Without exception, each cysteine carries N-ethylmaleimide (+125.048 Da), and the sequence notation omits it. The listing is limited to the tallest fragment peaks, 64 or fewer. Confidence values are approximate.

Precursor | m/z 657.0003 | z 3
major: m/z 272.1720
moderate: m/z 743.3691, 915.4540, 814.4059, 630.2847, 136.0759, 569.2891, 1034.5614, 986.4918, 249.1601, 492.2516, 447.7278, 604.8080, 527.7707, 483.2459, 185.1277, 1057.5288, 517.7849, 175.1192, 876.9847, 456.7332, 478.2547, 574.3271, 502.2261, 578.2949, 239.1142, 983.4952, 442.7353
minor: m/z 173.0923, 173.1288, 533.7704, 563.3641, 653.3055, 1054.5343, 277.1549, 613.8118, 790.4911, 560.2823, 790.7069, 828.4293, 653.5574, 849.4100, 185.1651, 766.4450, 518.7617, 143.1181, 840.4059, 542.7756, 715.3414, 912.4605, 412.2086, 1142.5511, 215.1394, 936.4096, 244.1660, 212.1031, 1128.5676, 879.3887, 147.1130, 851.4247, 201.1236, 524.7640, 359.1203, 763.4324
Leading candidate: HTKPEFTAAATALQDDPR
Probability: 0.99
Competing matches: none
Mods: none; Chemical formula: C85H133N25O29; Calculated monoisotopic mass: 1967.9701 Da; Cleavages seen: 11 of 17; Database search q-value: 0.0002; Neutral mass: 1967.979 Da; Order not shown by the fragments: H1-T2, K3-T7
Peak labels:
- 175.1192: y(1) +R
- 272.1720: y(2) +P
- 502.2261: y(4) +DD
- 630.2847: y(5) +Q
- 743.3691: y(6) +L
- 814.4059: y(7) +A
- 915.4540: y(8) +T
- 986.4918: y(9) +A
- 1057.5288: y(10) +A
- 1128.5676: y(11) +A
- 239.1142: b(2) +HT
- 912.4605: b(8)
- 456.7332: b(8)++
- 983.4952: b(9) +A
- 492.2516: b(9)++
- 1054.5343: b(10) +A
- 527.7707: b(10)++
- 578.2949: b(11)++ +T
- 613.8118: b(12)++ +A
- 849.4100: b(16)++
- 412.2086: b(7)-H2O++
- 447.7278: b(8)-H2O++
- 483.2459: b(9)-H2O++
- 518.7617: b(10)-H2O++
- 569.2891: b(11)-H2O++
- 604.8080: b(12)-H2O++
- 840.4059: b(16)-H2O++
- 173.0923: internal TA
- 185.1277: internal AL
- 359.1203: internal QDD

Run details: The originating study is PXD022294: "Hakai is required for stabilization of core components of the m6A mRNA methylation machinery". Source organism: Drosophila melanogaster. Sample details: strain: S2R+; material: cells; silac mix: Hakai knockdown (heavy) vs lacZ control knockdown (light), forward. Digest: trypsin. Which instrument and fragmentation? Q Exactive Plus and HCD.